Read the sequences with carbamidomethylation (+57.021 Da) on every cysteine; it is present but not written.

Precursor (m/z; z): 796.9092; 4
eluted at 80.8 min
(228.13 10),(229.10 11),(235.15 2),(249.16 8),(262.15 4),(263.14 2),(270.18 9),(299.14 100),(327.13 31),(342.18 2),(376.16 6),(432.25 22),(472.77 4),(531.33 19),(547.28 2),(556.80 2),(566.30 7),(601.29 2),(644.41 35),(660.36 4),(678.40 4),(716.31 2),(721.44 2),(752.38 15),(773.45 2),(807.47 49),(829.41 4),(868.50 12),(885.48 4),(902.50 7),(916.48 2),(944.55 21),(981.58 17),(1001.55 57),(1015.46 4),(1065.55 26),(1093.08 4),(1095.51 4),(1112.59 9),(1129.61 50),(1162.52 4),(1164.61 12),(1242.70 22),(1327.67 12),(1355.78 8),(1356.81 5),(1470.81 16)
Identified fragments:
299.14 a2
1001.55 y9
1129.61 y10
807.47 y7
644.41 y6
327.13 b2
432.25 y4
1242.70 y11
531.33 y5
1470.81 y13
229.10 int(NN)
228.13 int(LN)
270.18 int(VAV)
1112.59 y10-17
1355.78 y12
376.16 int(NNF)
472.77 y8^2+
262.15 y2
885.48 y16^2+
678.40 y12^2+
556.80 y10-17^2+
342.18 int(LNN)
Assignment: YYLNNFADGTKQDAIDLLQGHYIVAVSR, 90%
Monoisotopic mass: 3183.5989 Da
Precursor mass error: +2.8 ppm
Share of listed intensity explained: 72%
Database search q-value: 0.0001

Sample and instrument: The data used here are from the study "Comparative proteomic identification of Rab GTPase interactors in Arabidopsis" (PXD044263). Organism(s): Arabidopsis thaliana. Sample details: strain: Col-0; material: roots; treatment: naphthyl acetic acid; dose: 5 µM; time: 3 days after treatment (17 days growth); medium: 0.3x Murashige and Skoog, 1% sucrose, liquid; extract: anti-GFP co-immunoprecipitation of crosslinked microsomes. The proteins were cleaved with trypsin. Acquisition was done on Q Exactive.